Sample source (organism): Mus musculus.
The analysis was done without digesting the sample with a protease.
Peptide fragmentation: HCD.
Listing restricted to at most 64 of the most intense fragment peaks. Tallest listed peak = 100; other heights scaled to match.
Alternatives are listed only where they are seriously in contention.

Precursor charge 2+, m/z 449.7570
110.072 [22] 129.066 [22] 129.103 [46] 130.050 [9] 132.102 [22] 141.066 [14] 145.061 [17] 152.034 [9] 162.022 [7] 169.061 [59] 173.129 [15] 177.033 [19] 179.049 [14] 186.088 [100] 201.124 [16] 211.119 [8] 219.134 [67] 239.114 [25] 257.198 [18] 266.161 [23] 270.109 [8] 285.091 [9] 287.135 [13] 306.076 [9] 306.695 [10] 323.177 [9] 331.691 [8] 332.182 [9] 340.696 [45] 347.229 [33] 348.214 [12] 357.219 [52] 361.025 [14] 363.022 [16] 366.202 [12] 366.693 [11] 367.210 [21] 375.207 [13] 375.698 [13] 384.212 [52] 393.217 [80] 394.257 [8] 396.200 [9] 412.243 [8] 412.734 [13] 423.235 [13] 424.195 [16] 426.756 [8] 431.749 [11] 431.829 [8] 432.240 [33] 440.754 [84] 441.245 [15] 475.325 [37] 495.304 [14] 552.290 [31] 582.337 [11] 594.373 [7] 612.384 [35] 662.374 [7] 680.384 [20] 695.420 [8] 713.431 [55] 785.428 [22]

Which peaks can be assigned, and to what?
y1	132.102
y2	219.134
y3	347.229
y4	475.325
y5	612.384
y5²⁺	306.695
y6	713.431
y6²⁺	357.219
b2	186.088
b3	287.135
b4	424.195
b5	552.290
b6	680.384
b6²⁺	340.696
b7²⁺	384.212
y2-H2O	201.124
y5-H2O	594.373
y6-H2O	695.420
y6-H2O²⁺	348.214
y7-H2O²⁺	412.243
y7-NH3²⁺	412.734
b2-NH3	169.061
b3-NH3	270.109
b6-H2O	662.374
b6-H2O²⁺	331.691
b6-NH3²⁺	332.182
b7-H2O²⁺	375.207
b7-NH3²⁺	375.698
a4	396.200
p-H2O²⁺	440.754
p-NH3²⁺	441.245
int. TH-CO	211.119
int. TH	239.114
int. KK	257.198
int. HK	266.161
int. THK	367.210
int. HKK	394.257
int. THKK	495.304
imm(H)	110.072

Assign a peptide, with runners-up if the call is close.
  GQTHKKSL (confidence 0.90)

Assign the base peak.
Peak at m/z 186.088, assigned b2: the first 2 residues (GQ), charge 1+.

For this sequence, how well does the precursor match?
Computed m/z 449.7589, giving -4.2 ppm error.

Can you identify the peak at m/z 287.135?
m/z 287.135 corresponds to b3, i.e. the first 3 residues (GQT), charge 1+.

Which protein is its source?
Glucose-6-phosphatase catalytic subunit 1 (G6pc1, P35576), residues 350 to 357.